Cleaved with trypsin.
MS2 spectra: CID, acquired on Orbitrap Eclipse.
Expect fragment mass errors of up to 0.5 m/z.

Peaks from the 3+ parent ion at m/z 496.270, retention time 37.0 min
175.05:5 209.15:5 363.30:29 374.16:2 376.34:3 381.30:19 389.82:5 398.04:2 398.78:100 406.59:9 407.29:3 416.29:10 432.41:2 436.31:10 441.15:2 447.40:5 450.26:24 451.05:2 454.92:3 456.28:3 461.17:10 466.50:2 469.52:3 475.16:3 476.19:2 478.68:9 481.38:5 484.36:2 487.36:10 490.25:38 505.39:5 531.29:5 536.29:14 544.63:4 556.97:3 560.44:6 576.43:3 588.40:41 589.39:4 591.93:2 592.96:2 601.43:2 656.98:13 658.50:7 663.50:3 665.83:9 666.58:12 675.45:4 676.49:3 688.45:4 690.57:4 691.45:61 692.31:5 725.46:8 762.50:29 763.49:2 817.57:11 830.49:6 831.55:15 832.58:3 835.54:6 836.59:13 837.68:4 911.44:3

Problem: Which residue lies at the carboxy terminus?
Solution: R = arginine.

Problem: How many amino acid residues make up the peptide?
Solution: 11 residues long.

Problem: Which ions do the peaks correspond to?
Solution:
mz,ion
416.29,y3+
531.29,y4+
588.40,y5+
725.46,y6+
363.30,y6++
398.78,y7++
911.44,y8+
456.28,y8++
505.39,b2+
576.43,b3+
691.45,b4+
762.50,b5+
450.26,b6++
478.68,b7++
536.29,b8++
656.98,b10++
487.36,b2-H2O+
663.50,a4+
490.25,precursor-H2O+++
589.39,y5+ 13C
692.31,b4+ 13C
763.49,b5+ 13C

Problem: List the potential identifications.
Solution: (tmtpro)-TVADAHGDLQR
Confidence: 85%
Also possible: (tmtpro)-TVADAHGDIQR (prob. 15%)
These differ only by I and L, which have the same mass.

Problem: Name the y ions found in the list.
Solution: y3, y4, y5, y6, y7 and y8.